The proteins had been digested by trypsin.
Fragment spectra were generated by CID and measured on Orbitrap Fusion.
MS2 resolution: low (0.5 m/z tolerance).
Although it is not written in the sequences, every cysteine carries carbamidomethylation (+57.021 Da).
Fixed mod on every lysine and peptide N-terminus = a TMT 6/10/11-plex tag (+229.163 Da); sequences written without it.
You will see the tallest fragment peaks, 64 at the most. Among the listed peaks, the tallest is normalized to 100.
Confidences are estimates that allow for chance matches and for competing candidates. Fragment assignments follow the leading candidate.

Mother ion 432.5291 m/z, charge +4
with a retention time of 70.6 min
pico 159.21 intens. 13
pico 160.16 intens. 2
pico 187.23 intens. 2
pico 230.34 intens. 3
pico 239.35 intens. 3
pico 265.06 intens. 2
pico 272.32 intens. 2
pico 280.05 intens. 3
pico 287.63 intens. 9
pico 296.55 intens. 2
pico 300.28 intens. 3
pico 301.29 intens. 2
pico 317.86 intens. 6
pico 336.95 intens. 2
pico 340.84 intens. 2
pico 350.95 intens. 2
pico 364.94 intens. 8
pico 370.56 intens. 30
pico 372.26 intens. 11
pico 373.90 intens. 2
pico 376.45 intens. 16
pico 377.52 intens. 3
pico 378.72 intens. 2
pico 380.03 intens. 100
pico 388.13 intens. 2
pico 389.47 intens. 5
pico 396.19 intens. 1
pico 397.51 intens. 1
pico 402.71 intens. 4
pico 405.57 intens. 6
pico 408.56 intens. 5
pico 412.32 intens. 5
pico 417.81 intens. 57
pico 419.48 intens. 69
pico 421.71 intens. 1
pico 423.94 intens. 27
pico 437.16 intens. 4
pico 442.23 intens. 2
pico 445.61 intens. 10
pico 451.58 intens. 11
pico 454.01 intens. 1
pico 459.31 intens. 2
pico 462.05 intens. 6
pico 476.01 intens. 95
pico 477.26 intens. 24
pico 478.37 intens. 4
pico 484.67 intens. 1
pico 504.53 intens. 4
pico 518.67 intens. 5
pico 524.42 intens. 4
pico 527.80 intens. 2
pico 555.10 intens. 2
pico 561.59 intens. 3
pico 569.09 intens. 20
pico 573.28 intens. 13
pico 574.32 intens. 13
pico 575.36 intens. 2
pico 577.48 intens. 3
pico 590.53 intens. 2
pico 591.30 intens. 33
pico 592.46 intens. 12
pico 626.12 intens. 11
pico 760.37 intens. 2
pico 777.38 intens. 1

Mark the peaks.
y1 +K = 376.45 | y2 +T = 477.26 | y3 +N = 591.30 | y4++ +W = 389.47 | b3++ +KLH = 419.48 | b4++ +L = 476.01 | b5++ +W = 569.09 | b6++ +N = 626.12 | b6+++ = 417.81 | b7+++ +T = 451.58 | y3-H2O = 573.28 | y3-NH3 = 574.32 | b5+++ or y4-H2O++ = 380.03 | Imm-W = 159.21 | y1 13C = 377.52 | y2 13C = 478.37 | y3-NH3 13C = 575.36 | y3 13C = 592.46

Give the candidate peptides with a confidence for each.
KLHLWNTK
P(correct): 99%

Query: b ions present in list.
b3, b4, b5, b6 and b7.

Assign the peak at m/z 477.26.
The peak at m/z 477.26 is y2: the last 2 residues (TK), charge 1+.

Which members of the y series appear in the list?
y1, y2, y3 and y4.